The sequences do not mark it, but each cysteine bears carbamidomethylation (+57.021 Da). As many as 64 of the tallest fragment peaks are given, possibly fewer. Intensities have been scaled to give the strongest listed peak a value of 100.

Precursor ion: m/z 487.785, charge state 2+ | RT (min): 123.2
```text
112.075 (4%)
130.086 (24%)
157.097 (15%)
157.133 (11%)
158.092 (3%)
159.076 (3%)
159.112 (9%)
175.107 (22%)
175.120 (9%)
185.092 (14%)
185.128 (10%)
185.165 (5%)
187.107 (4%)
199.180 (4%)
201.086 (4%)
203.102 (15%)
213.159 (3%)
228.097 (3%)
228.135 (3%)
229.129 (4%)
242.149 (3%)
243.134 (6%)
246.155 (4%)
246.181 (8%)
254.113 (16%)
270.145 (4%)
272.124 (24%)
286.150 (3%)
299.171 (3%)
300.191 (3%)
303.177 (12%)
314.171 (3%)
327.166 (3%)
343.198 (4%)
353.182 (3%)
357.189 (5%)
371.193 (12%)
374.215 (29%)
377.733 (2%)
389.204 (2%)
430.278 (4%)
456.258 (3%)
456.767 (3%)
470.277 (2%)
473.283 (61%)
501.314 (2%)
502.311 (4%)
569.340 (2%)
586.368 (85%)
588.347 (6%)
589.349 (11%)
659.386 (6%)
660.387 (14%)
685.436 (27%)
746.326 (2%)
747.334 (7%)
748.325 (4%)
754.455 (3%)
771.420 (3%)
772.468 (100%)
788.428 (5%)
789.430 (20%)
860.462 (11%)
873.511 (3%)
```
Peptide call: TTSVIVAGAR (high)
Modifications: none
Chemical formula: C41H75N13O14
Intensity explained: 67%
Bond coverage: 9 of 9
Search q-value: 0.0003
Stretches of unproven order: none
Peak assignments: [(158.092, "y1-NH3"), (159.112, "internal SV-CO"), (175.107, "a2"), (175.120, "y1"), (185.092, "b2-H2O"), (185.165, "internal VI-CO"), (187.107, "internal SV"), (203.102, "b2"), (213.159, "internal VI"), (228.135, "internal VAG"), (229.129, "y2-NH3"), (246.155, "y2"), (272.124, "b3-H2O"), (286.150, "y3-NH3"), (299.171, "internal VAGA"), (300.191, "internal SVI"), (303.177, "y3"), (357.189, "y4-NH3"), (371.193, "b4-H2O"), (374.215, "y4"), (377.733, "y8-H2O++"), (389.204, "b4"), (456.258, "y5-NH3"), (473.283, "y5"), (569.340, "y6-NH3"), (586.368, "y6"), (685.436, "y7"), (754.455, "y8-H2O"), (772.468, "y8"), (873.511, "y9")]
Further peaks fit a co-eluting peptide: LAEASAAIAR/2 at m/z 486.78, with b2 185.128, b3 314.171, y4 430.278, y5 501.314, y6 588.347, y7 659.386, y8 788.428

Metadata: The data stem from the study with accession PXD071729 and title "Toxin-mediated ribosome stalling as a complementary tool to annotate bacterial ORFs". The sample comes from Mycobacterium tuberculosis H37Rv. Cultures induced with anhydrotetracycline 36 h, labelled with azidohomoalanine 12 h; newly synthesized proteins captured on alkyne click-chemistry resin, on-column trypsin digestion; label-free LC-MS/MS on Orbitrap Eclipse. Enzymatic digestion was performed using trypsin. Measured on Orbitrap Eclipse.